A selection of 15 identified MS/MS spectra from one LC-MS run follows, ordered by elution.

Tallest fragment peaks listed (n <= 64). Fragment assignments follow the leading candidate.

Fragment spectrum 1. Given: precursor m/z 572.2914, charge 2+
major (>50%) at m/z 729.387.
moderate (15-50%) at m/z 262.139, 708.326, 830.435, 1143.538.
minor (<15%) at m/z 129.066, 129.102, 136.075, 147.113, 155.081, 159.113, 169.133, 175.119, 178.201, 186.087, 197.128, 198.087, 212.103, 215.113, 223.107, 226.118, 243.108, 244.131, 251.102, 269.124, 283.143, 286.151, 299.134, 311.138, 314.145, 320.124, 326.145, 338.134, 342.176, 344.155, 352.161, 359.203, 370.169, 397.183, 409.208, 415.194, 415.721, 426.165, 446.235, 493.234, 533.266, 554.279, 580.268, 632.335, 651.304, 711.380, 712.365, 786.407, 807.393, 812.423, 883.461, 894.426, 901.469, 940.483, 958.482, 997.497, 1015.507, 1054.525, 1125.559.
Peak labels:
129.066,b(2)
169.133,int. PV-CO
175.119,y(1)
186.087,b(3)
197.128,int. PV
215.113,a(4)
243.108,b(4)
286.151,a(5)
314.145,b(5)
342.176,y(3)-NH3
359.203,y(3)
397.183,b(6)-H2O
415.194,b(6)
415.721,y(8)++
446.235,y(4)
533.266,y(5)
632.335,y(6)
711.380,y(7)-H2O
712.365,y(7)-NH3
729.387,y(7)
812.423,y(8)-H2O
830.435,y(8)
883.461,y(9)-H2O
901.469,y(9)
940.483,y(10)-H2O
997.497,y(11)-H2O
1015.507,y(11)
1054.525,y(12)-H2O
ID: AGGGATPVSSPSR
Match confidence: 99%
PTMs: none; Chemical formula: C46H78N16O18; Backbone bonds with an ion: 10 of 12; Neutral mass: 1142.568 Da; Order taken from the database: A1-G2, P11-S12

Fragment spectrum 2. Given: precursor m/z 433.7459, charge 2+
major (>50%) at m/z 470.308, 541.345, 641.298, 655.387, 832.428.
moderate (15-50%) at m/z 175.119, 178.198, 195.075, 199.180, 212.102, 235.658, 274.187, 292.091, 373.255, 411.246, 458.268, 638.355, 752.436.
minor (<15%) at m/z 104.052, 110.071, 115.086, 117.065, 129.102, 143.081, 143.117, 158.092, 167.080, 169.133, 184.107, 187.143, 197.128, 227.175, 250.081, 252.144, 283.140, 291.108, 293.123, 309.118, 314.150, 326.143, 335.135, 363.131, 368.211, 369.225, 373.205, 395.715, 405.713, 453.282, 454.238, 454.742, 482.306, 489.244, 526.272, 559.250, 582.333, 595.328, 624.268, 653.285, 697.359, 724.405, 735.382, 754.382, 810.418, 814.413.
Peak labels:
158.092,y(1)-NH3
169.133,int. PV-CO
175.119,y(1)
184.107,a(2)
195.075,b(2)-NH3
197.128,int. PV
212.102,b(2)
235.658,y(4)++
274.187,y(2)
283.140,int. PNA
309.118,b(3)-NH3
326.143,b(3)
368.211,y(7)-NH3++
373.255,y(3)
453.282,y(4)-NH3
470.308,y(4)
541.345,y(5)
638.355,y(6)-NH3
655.387,y(6)
752.436,y(7)
ID: NPNAPVVR
Match confidence: 99%
PTMs: none; Chemical formula: C37H63N13O11; Backbone bonds with an ion: 7 of 7; Neutral mass: 865.477 Da; Order taken from the database: none

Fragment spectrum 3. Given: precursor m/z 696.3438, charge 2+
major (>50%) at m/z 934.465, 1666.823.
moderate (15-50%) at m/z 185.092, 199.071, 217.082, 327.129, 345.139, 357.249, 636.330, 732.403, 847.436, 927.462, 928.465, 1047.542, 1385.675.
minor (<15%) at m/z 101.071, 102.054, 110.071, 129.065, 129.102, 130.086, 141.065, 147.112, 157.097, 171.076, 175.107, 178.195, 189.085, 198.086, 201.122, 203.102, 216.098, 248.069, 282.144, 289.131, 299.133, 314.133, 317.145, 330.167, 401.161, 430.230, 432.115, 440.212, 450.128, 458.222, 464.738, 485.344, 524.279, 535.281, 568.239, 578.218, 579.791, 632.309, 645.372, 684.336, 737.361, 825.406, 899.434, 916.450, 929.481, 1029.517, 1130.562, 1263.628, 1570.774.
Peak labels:
101.071,a(2)
102.054,immonium E
129.065,b(2)
129.102,y(1)-H2O
130.086,y(1)-NH3
147.112,y(1)
189.085,int. SE-CO
198.086,b(3)-H2O
199.071,int. SE-H2O
201.122,int. IS
216.098,b(3)
217.082,int. SE
248.069,int. SC[+57.0215]
289.131,int. C[+57.0215]K
317.145,a(4)
327.129,b(4)-H2O
330.167,int. SEI
345.139,b(4)
357.249,y(3)
430.230,a(5)
440.212,b(5)-H2O
450.128,int. SDSC[+57.0215]
458.222,b(5)
485.344,y(4)
524.279,y(9)++
579.791,y(10)-H2O++
632.309,y(11)++
645.372,y(5)
732.403,y(6)
847.436,y(7)
916.450,y(8)-H2O
934.465,y(8)
1047.542,y(9)
1263.628,y(11)
ID: GASEISDSC[+57.0215]KPLK
Match confidence: 99%
PTMs: carbamidomethylation on C9; Chemical formula: C57H98N16O22S; Backbone bonds with an ion: 10 of 12; Neutral mass: 1390.673 Da; Order taken from the database: G1-A2, P11-L12

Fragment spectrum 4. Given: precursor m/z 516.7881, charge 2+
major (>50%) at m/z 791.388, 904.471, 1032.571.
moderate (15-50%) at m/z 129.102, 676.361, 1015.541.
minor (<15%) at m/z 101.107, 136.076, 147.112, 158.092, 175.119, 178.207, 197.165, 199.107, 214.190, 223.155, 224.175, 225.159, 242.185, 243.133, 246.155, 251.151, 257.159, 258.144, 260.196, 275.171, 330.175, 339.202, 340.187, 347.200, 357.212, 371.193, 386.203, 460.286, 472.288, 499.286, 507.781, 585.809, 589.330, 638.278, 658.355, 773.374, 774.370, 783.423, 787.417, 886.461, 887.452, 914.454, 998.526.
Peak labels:
101.107,a(1)
158.092,y(1)-NH3
175.119,y(1)
214.190,a(2)
224.175,b(2)-H2O
225.159,b(2)-NH3
242.185,b(2)
243.133,int. EL
246.155,y(2)
330.175,y(3)-NH3
339.202,b(3)-H2O
340.187,b(3)-NH3
347.200,y(3)
357.212,b(3)
460.286,y(4)
507.781,parent-H2O++
589.330,y(5)
658.355,y(6)-H2O
676.361,y(6)
773.374,y(7)-H2O
787.417,b(7)
791.388,y(7)
886.461,y(8)-H2O
887.452,y(8)-NH3
904.471,y(8)
1032.571,parent
ID: KLDSELTAR
Match confidence: 99%
PTMs: none; Chemical formula: C43H77N13O16; Backbone bonds with an ion: 8 of 8; Neutral mass: 1031.562 Da; Order taken from the database: none

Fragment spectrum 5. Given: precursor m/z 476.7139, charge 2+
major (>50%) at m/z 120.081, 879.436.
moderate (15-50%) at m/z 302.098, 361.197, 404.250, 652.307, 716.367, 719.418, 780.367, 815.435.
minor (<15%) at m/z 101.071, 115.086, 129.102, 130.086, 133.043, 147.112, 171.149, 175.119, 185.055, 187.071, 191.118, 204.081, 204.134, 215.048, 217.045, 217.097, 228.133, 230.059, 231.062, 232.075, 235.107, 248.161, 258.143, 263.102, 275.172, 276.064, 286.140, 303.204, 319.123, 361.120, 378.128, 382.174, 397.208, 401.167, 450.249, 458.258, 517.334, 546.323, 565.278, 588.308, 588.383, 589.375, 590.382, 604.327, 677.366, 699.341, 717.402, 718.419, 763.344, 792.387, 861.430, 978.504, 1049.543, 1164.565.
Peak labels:
101.071,immonium Q
129.102,y(1)-H2O
130.086,y(1)-NH3
133.043,a(1)
147.112,y(1)
258.143,y(2)-NH3
275.172,y(2)
276.064,b(2)
546.323,y(5)
677.366,y(6)
792.387,y(7)
ID: C[+57.0215]DMSALQK
Match confidence: 90%
PTMs: carbamidomethylation on C1; Chemical formula: C37H65N11O14S2; Backbone bonds with an ion: 5 of 7; Neutral mass: 951.413 Da; Order taken from the database: S4-L6

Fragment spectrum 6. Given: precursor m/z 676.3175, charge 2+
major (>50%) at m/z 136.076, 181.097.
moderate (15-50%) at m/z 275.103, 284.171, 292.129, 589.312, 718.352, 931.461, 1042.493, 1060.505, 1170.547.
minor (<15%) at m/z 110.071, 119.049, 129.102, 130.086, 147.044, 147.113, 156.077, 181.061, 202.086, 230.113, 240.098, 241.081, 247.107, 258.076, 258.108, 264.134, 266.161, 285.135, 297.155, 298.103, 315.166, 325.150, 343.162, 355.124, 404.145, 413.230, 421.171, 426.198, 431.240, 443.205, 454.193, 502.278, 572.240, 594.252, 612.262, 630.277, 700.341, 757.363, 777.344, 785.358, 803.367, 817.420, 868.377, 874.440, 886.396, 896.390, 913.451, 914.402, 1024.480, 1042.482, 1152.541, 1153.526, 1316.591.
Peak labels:
110.071,immonium H
129.102,y(1)-H2O
130.086,y(1)-NH3
136.076,immonium Y
147.113,y(1)
230.113,int. QE-CO
240.098,int. QE-H2O
258.108,int. QE
264.134,a(2)
266.161,y(2)-H2O
275.103,b(2)-NH3
284.171,y(2)
285.135,int. FH
292.129,b(2)
343.162,int. EGGV
404.145,b(3)-NH3
413.230,y(3)-H2O
421.171,b(3)
431.240,y(3)
443.205,int. SAFH
502.278,y(4)
589.312,y(5)
700.341,y(6)-H2O
718.352,y(6)
817.420,y(7)
874.440,y(8)
913.451,y(9)-H2O
931.461,y(9)
1042.493,y(10)-H2O
1060.505,y(10)
1170.547,y(11)-H2O
ID: YQEGGVESAFHK
Match confidence: 99%
PTMs: none; Chemical formula: C60H86N16O20; Backbone bonds with an ion: 10 of 11; Neutral mass: 1350.620 Da; Order taken from the database: Y1-Q2

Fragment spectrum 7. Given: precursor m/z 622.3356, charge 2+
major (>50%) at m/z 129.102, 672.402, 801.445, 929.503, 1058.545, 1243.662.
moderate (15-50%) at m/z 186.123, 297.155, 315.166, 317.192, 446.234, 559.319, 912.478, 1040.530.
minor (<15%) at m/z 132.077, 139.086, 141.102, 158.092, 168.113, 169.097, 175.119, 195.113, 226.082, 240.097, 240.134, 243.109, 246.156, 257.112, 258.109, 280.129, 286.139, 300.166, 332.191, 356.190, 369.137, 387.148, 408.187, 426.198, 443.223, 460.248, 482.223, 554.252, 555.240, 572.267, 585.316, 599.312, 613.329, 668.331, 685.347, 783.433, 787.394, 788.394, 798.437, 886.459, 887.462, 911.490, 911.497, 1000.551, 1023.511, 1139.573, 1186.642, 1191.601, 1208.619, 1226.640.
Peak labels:
158.092,y(1)-NH3
168.113,b(2)-H2O
169.097,b(2)-NH3
175.119,y(1)
186.123,b(2)
240.097,int. EQ-H2O
246.156,y(2)
258.109,int. EQ
297.155,b(3)-H2O
300.166,y(3)-NH3
315.166,b(3)
317.192,y(3)
369.137,int. EQE-H2O
387.148,int. EQE
426.198,b(4)-NH3
443.223,b(4)
446.234,y(4)
554.252,b(5)-H2O
555.240,b(5)-NH3
559.319,y(5)
572.267,b(5)
585.316,y(10)-NH3++
613.329,parent-H2O++
672.402,y(6)
685.347,b(6)
783.433,y(7)-H2O
798.437,b(7)
801.445,y(7)
911.497,y(8)-H2O
912.478,y(8)-NH3
929.503,y(8)
1040.530,y(9)-H2O
1058.545,y(9)
1186.642,y(10)
1243.662,parent
ID: GKEQELLEAAR
Match confidence: 99%
PTMs: none; Chemical formula: C52H90N16O19; Backbone bonds with an ion: 10 of 10; Neutral mass: 1242.657 Da; Order taken from the database: none

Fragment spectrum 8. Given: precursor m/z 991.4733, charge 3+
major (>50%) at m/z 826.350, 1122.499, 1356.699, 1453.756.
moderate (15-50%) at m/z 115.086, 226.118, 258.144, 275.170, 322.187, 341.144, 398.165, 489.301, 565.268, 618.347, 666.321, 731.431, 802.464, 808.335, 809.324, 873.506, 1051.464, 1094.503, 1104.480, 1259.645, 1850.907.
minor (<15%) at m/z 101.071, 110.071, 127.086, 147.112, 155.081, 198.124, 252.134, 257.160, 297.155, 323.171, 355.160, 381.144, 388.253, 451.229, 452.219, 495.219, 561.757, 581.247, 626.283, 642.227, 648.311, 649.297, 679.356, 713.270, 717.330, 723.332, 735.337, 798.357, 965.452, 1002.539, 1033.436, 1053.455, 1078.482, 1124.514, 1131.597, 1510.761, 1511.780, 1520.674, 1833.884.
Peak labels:
101.071,immonium Q
110.071,immonium H
127.086,int. GP-CO
147.112,y(1)
155.081,int. GP
226.118,b(4)++
252.134,int. GPP
257.160,y(2)-H2O
258.144,y(2)-NH3
275.170,y(2)
297.155,int. PQA
322.187,b(3)
323.171,int. PPGA
341.144,int. PQD
355.160,int. PGAE
388.253,y(3)
398.165,int. PQDG
451.229,b(4)
489.301,y(4)
495.219,int. PQDGP
561.757,b(10)++
565.268,b(5)
618.347,y(5)
648.311,b(6)-H2O
649.297,b(6)-NH3
666.321,b(6)
731.431,y(6)
798.357,a(7)
802.464,y(7)
808.335,b(7)-H2O
809.324,b(7)-NH3
826.350,b(7)
873.506,y(8)
1002.539,y(9)
1033.436,b(9)-H2O
1051.464,b(9)
1094.503,a(10)
1104.480,b(10)-H2O
1122.499,b(10)
1131.597,y(10)
1259.645,y(12)
1356.699,y(13)
1453.756,y(14)
1510.761,y(15)
1833.884,y(18)-NH3
1850.907,y(18)
ID: IAHENTC[+57.0215]PQAPQDGPPGAEEAALETLQK
Match confidence: 99%
PTMs: carbamidomethylation on C7; Chemical formula: C125H198N36O46S; Backbone bonds with an ion: 21 of 27; Neutral mass: 2971.398 Da; Order taken from the database: I1-H3, P8-Q9, P11-D13, G17-A18

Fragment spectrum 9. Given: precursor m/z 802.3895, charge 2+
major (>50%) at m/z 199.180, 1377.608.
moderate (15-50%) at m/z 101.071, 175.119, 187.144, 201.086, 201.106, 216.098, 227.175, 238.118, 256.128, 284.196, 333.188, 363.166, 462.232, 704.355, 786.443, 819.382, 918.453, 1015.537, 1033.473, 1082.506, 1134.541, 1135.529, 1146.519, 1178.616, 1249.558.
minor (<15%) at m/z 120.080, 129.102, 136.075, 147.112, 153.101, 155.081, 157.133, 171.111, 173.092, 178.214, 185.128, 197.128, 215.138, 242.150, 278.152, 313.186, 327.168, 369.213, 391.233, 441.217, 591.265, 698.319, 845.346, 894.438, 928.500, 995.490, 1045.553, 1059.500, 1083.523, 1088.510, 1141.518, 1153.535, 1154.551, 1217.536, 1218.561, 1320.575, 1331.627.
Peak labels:
101.071,immonium Q
129.102,y(1)-H2O
136.075,immonium Y
147.112,y(1)
155.081,b(2)-H2O
173.092,b(2)
256.128,b(3)-H2O
278.152,y(2)
369.213,b(4)-H2O
441.217,y(3)
698.319,y(5)
845.346,y(6)
894.438,y(7)-CH4SO
995.490,y(8)-CH4SO
1059.500,y(8)
1146.519,y(9)
1217.536,y(10)
ID: ATTLASTLM[+15.9949]EQYMK
Match confidence: 90%
PTMs: oxidation on M9; Chemical formula: C68H114N16O24S2; Backbone bonds with an ion: 9 of 13; Neutral mass: 1602.764 Da; Order taken from the database: A1-T2, T3-L4, T7-L8, E10-Q11

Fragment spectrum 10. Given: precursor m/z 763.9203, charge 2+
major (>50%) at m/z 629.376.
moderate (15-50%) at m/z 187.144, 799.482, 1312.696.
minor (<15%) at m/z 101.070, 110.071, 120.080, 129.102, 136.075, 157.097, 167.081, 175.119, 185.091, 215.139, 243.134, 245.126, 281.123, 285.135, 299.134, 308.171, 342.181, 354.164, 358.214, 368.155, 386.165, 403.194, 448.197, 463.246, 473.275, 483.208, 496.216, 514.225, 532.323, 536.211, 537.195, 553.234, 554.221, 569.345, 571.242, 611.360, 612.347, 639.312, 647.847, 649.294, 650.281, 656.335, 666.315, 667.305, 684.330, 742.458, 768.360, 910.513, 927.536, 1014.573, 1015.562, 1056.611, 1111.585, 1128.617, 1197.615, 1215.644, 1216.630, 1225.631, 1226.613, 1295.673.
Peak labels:
101.070,immonium Q
120.080,immonium F
157.097,int. PS-CO
167.081,int. PS-H2O
175.119,y(1)
185.091,int. PS
187.144,a(2)
215.139,b(2)
245.126,int. PF
281.123,int. PSN-H2O
299.134,int. PSN
342.181,int. PPF
358.214,int. PFL
386.165,int. PSNS
514.225,int. PSNSQ
532.323,y(4)
571.242,int. PSNSQG
612.347,y(5)-NH3
629.376,y(5)
647.847,y(12)-H2O++
742.458,y(6)
799.482,y(7)
910.513,y(8)-NH3
927.536,y(8)
1014.573,y(9)
1111.585,y(10)-NH3
1128.617,y(10)
1215.644,y(11)
1295.673,y(12)-NH3
1312.696,y(12)
ID: TLPSNSQGIPPFLR
Match confidence: 99%
PTMs: none; Chemical formula: C69H111N19O20; Backbone bonds with an ion: 10 of 13; Neutral mass: 1525.826 Da; Order taken from the database: T1-L2, P11-L13

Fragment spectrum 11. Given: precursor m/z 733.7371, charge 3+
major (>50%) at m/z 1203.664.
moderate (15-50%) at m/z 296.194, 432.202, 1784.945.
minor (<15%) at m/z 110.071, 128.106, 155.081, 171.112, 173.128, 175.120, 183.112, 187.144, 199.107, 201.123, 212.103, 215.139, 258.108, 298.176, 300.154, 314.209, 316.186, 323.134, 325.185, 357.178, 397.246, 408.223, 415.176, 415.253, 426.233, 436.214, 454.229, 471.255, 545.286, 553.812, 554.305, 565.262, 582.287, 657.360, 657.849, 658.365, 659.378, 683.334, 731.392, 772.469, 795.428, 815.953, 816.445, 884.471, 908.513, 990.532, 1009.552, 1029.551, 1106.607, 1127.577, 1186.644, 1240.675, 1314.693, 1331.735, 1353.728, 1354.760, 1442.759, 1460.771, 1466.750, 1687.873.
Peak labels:
110.071,immonium H
155.081,int. PG
171.112,int. GL
173.128,a(2)
175.120,y(1)
183.112,b(2)-H2O
187.144,int. TL-CO
199.107,int. TP
201.123,b(2)
212.103,int. PGG
215.139,int. TL
258.108,int. EQ
296.194,b(3)-H2O
298.176,int. TLT-H2O
300.154,int. GLE
314.209,b(3)
316.186,int. TLT
325.185,int. PGGL
357.178,int. GGLE
397.246,b(4)-H2O
415.176,y(3)-NH3
415.253,b(4)
432.202,y(3)
454.229,int. PGGLE
545.286,y(4)
553.812,y(9)++
582.287,int. PGGLEQ
657.360,y(11)-H2O++
657.849,y(11)-NH3++
658.365,y(5)
795.428,y(6)
815.953,y(14)++
884.471,y(16)-NH3++
908.513,y(7)
1009.552,y(8)
1106.607,y(9)
1186.644,y(10)-NH3
1203.664,y(10)
1314.693,y(11)-NH3
1331.735,y(11)
1442.759,y(12)-H2O
1460.771,y(12)
1687.873,y(15)
1784.945,y(16)
ID: VTLTPGGLEQPPTLHILPC[+57.0215]R
Match confidence: 99%
PTMs: carbamidomethylation on C19; Chemical formula: C98H163N27O28S; Backbone bonds with an ion: 16 of 19; Neutral mass: 2198.189 Da; Order taken from the database: V1-T2, G7-L8, P18-C19

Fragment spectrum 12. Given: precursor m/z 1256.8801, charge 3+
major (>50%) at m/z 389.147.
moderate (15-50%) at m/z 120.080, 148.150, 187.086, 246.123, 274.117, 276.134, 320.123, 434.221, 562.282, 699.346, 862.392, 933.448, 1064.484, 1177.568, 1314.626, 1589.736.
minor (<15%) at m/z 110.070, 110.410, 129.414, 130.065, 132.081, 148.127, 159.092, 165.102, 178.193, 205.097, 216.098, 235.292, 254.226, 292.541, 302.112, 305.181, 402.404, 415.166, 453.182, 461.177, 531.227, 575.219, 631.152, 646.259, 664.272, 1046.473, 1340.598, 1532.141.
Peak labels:
110.070,immonium H
120.080,immonium F
159.092,immonium W
205.097,int. FG
216.098,int. QS
246.123,a(2)
274.117,b(2)
276.134,int. FQ
302.112,int. WD
305.181,y(3)
320.123,int. DFG
389.147,b(3)
434.221,y(4)
562.282,y(5)
575.219,b(5)-H2O
646.259,b(6)-H2O
664.272,b(6)
699.346,y(6)
862.392,y(7)
933.448,y(8)
1046.473,y(9)-H2O
1064.484,y(9)
1177.568,y(10)
1314.626,y(11)
1589.736,y(13)
ID: SWDFGAFQSSSATDSSM[+15.9949]EEIFQHLMAYHQEASK
Match confidence: 90%
PTMs: oxidation on M17; Chemical formula: C164H234N42O57S2; Backbone bonds with an ion: 13 of 32; Neutral mass: 3767.618 Da; Order taken from the database: S1-W2, F4-A6, F7-I20, F21-Q22, A31-K33

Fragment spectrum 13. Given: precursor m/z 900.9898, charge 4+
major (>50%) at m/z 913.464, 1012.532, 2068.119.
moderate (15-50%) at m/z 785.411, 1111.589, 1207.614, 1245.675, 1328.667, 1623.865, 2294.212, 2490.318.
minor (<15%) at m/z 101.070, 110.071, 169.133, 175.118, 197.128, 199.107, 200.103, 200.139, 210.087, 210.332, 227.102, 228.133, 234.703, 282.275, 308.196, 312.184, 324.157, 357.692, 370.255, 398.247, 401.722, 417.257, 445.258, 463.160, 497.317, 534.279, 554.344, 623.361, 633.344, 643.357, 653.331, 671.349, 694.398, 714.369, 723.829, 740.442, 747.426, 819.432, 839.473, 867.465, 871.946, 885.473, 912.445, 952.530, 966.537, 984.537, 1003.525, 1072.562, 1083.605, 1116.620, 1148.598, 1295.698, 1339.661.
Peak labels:
101.070,immonium Q
110.071,immonium H
169.133,int. VP-CO
175.118,y(1)
197.128,int. VP
199.107,int. PE-CO
200.103,int. AQ
200.139,int. QV-CO
227.102,int. PE
228.133,int. QV
308.196,int. PPL
324.157,int. PEP
357.692,b(6)++
370.255,a(3)
398.247,b(3)
445.258,int. PPLH
497.317,b(4)
554.344,b(5)
633.344,y(5)
671.349,int. PEPPLH
714.369,b(6)
785.411,b(7)
819.432,y(7)
885.473,a(8)
913.464,b(8)
984.537,a(9)
1003.525,y(9)
1012.532,b(9)
1083.605,a(10)
1111.589,b(10)
1116.620,y(10)
1245.675,y(23)++
1328.667,y(12)
1623.865,y(15)
2068.119,y(19)
2294.212,y(21)
2490.318,y(23)
ID: RLQVGC[+57.0215]AQVVPVPEPPLHPVVPDLPSSVVFPDR
Match confidence: 99%
PTMs: carbamidomethylation on C6; Chemical formula: C164H262N44O45S; Backbone bonds with an ion: 17 of 32; Neutral mass: 3599.930 Da; Order taken from the database: R1-Q3, P11-V12, P13-E14, P15-H18, P19-V21, P22-D23, P25-S26, S27-V28, V29-D32

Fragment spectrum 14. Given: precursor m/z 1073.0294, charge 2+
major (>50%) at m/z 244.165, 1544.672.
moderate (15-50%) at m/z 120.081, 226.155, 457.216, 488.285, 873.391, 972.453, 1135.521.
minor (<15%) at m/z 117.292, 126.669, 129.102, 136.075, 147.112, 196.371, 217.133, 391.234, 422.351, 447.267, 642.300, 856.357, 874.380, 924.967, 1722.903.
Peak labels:
120.081,immonium F
129.102,y(1)-H2O
136.075,immonium Y
147.112,y(1)
226.155,y(2)-H2O
244.165,y(2)
391.234,y(3)
457.216,b(4)
488.285,y(4)
856.357,b(8)-NH3
873.391,b(8)
972.453,b(9)
1135.521,b(10)
1544.672,b(13)
ID: RGQDLMGDVYFFDIPFPK
Match confidence: 99%
PTMs: none; Chemical formula: C101H145N23O27S; Backbone bonds with an ion: 9 of 17; Neutral mass: 2144.044 Da; Order taken from the database: R1-D4, L5-D8, F11-D13

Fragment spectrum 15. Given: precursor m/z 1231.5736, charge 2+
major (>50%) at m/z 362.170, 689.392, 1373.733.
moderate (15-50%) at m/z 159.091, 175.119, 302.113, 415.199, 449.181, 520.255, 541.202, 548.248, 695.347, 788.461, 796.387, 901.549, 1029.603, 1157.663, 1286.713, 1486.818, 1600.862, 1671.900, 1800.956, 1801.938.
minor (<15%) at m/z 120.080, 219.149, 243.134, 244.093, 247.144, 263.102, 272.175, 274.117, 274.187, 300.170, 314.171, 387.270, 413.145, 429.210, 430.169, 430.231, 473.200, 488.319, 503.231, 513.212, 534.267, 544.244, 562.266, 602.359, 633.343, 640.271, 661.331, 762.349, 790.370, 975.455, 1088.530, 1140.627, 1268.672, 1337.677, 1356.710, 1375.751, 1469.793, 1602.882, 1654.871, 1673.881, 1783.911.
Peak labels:
159.091,immonium W
413.145,b(3)
513.212,a(4)
541.202,b(4)
640.271,b(5)
695.347,y(6)
796.387,y(7)
1337.677,y(12)
ID: [-17.0265]-QWDQVEQDLADELITPQGHEK
Match confidence: 90%
PTMs: cyclisation to pyroglutamate on the N-terminus; Chemical formula: C107H160N28O39; Backbone bonds with an ion: 6 of 20; Neutral mass: 2461.133 Da; Order taken from the database: Q1-D3, E6-L9, A10-I14, P16-K21

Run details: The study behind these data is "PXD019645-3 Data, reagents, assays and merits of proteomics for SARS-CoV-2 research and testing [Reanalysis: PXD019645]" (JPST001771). The sample: material: cells. Proteins were subjected to digestion with trypsin. MS/MS acquired on Orbitrap Fusion Lumos.